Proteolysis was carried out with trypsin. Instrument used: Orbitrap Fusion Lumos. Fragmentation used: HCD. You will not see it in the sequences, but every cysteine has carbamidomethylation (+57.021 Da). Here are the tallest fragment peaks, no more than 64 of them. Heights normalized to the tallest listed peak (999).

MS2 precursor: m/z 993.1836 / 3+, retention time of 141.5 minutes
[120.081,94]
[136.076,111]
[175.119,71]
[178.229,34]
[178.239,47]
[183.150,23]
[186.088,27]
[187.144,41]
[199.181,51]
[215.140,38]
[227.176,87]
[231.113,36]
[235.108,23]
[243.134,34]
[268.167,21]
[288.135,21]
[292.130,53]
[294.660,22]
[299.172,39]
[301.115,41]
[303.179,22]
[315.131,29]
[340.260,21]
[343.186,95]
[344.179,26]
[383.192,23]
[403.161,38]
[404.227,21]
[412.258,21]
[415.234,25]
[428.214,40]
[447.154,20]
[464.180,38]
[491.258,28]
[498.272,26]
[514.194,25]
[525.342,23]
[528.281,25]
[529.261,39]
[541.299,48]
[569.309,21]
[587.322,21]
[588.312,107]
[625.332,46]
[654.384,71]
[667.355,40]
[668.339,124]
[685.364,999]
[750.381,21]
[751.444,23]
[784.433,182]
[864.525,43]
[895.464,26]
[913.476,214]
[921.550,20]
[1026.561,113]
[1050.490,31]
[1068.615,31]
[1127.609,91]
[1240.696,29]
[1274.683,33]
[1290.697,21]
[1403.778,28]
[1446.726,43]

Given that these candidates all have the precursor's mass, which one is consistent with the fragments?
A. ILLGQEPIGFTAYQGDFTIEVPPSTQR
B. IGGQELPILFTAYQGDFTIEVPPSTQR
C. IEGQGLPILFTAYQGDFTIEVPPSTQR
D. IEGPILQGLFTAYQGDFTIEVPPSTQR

A, peptide ILLGQEPIGFTAYQGDFTIEVPPSTQR. b and y ions matched in the spectrum: 23 for A, 18 for B, 20 for C and 20 for D.

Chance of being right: 99%
Ion assignments: 175.12 is y1, 303.18 is y2, 404.23 is y3, 491.26 is y4, 588.31 is y5, 294.66 is y5²⁺, 685.36 is y6, 343.19 is y6²⁺, 784.43 is y7, 913.48 is y8, 1026.56 is y9, 1127.61 is y10, 1274.68 is y11, 1446.73 is y13, 227.18 is b2, 340.26 is b3, 525.34 is b5, 654.38 is b6, 751.44 is b7, 864.53 is b8, 921.55 is b9, 1068.62 is b10, 1240.70 is b12, 667.36 is y6-H2O, 668.34 is y6-NH3, 895.46 is y8-H2O, 199.18 is a2, 186.09 is GQ internal, 187.14 is TI-CO internal, 215.14 is TI internal, 235.11 is AY internal, 243.13 is IE internal, 268.17 is PIG internal, 292.13 is YQ internal, 299.17 is LGQ internal, 301.12 is QGD internal, 315.13 is GQE internal, 383.19 is PPST internal, 412.26 is LLGQ internal, 415.23 is PIGF internal, 428.21 is LGQE internal, 464.18 is YQGD internal, 587.32 is PIGFTA internal, 120.08 is immonium F, 136.08 is immonium Y